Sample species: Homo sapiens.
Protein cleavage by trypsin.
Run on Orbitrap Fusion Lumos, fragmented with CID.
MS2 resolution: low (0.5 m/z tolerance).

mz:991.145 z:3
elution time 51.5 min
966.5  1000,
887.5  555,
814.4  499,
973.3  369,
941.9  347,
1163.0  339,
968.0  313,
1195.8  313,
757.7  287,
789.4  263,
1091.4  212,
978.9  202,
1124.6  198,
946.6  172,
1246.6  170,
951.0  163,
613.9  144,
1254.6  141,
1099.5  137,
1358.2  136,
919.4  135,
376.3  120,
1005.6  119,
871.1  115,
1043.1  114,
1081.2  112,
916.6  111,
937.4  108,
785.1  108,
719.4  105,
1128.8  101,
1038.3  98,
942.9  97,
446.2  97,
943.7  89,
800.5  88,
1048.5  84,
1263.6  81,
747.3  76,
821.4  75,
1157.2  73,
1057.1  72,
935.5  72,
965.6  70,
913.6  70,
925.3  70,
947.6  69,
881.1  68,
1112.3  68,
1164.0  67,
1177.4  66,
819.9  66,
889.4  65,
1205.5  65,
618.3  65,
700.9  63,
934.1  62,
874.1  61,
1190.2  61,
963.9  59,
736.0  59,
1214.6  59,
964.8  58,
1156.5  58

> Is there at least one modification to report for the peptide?
Yes. On the peptide: a TMT 6/10/11-plex tag on the N-terminus, a TMT 6/10/11-plex tag on K3 and phosphorylation on S15.

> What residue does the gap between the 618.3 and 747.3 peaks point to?
Gap: 129.0 | Match: glutamate (E) | Residue mass: 129.0

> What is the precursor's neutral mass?
2970.413 Da, obtained as 3 × (m/z − 1.00728).

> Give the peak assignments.
446.2 y4 | 618.3 y6 | 747.3 y7 | 973.3 y9 | 966.5 y18++ | 789.4 b3 | 613.9 b8++ | 700.9 b10++ | 814.4 b12++ | 916.6 b14++ | 1048.5 b16++ | 1177.4 b18++ | 1099.5 y11-H3PO4 | 1246.6 y12-H3PO4 | 1043.1 y21-H3PO4++ | 965.6 b5-H2O | 951.0 b15-H3PO4++ | 1128.8 b18-H3PO4++ | 1214.6 b20-H3PO4++ | 1254.6 b20-H2O++ | 1263.6 b20++ or b21-H3PO4++

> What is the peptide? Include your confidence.
[TMT6plex]-AMK[TMT6plex]PPGGESSNLFGS[Phospho]PEEATPSSR
Reliability: firm
Lower-ranked matches: n/a

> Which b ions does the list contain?
b3, b8, b10, b12, b14, b16 and b18.